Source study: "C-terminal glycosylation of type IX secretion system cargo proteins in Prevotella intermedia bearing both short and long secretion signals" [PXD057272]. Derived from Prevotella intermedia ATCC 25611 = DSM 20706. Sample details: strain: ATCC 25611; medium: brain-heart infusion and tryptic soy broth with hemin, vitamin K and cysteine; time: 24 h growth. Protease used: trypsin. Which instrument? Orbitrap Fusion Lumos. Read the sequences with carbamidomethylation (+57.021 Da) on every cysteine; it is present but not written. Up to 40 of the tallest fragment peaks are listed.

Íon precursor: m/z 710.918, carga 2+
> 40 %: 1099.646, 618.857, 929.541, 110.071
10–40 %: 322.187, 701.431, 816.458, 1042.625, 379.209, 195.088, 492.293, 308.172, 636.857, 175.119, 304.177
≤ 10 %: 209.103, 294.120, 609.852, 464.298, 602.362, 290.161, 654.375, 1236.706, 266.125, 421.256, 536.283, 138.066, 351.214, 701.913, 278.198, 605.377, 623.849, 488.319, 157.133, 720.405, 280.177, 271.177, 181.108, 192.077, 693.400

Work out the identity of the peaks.
175.12 → y1
488.32 → y4
602.36 → y5
701.43 → y6
816.46 → y7
929.54 → y8
1042.63 → y9
1099.65 → y10
1236.71 → y11
618.86 → y11 2+
654.38 → y12 2+
322.19 → b3
379.21 → b4
492.29 → b5
605.38 → b6
720.41 → b7
271.18 → y2-NH3
609.85 → y11-H2O 2+
304.18 → b3-H2O
157.13 → a2
351.21 → a4
464.30 → a5
701.91 → parent-H2O 2+
181.11 → int. AH-CO
195.09 → int. HG
209.10 → int. AH
266.13 → int. AHG
308.17 → int. HGI
421.26 → int. HGII
110.07 → imm H

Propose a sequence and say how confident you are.
LAHGIIDVNSLLR (confidence 99%)

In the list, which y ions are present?
y1, y4, y5, y6, y7, y8, y9, y10, y11 and y12.

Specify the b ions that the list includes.
b3, b4, b5, b6 and b7.